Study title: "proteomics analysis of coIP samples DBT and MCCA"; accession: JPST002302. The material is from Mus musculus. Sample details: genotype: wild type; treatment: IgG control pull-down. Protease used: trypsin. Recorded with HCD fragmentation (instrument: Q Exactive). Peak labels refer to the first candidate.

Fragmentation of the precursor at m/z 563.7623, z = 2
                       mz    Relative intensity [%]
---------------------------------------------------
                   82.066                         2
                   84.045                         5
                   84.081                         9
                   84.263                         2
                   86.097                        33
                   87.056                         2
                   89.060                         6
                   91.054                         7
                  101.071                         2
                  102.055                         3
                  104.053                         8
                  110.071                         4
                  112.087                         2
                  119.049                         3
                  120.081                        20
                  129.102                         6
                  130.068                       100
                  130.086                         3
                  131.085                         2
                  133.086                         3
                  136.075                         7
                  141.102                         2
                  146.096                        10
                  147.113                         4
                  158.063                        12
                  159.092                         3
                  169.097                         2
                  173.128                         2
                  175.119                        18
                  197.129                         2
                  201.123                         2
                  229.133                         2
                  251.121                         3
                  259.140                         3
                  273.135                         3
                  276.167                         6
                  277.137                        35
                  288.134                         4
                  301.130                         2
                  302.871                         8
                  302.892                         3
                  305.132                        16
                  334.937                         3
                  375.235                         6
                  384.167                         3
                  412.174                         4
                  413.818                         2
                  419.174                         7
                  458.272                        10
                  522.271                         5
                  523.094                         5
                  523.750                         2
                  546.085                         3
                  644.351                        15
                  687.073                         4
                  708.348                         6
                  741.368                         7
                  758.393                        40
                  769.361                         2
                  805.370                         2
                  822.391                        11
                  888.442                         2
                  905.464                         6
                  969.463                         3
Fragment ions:
N immonium	87.056
M immonium	104.053
R-NH3 immonium	112.087
F immonium	120.081
a1	130.068
b1	158.063
W immonium	159.092
int VT-CO	173.128
y1	175.119
int VT	201.123
y2-NH3	259.140
int NW-CO	273.135
y2	276.167
a2	277.137
int NW	301.130
b2	305.132
y3	375.235
b3	419.174
y4-CH4SO	458.272
y4	522.271
y5-CH4SO	644.351
y5	708.348
y6-CH4SO	758.393
y6-NH3	805.370
y6	822.391
y7-CH4SO	905.464
y7	969.463
Leading candidate: [Delta:H(2)C(2)]-MFNWM[Oxidation]VTR
Match probability: 0.85
Theoretical neutral mass: 1125.5100 Da | Precursor mass error: +0.1 ppm | Matched intensity: 66% | Cleavages seen: 7 of 7 | Residues whose order the peaks leave open: none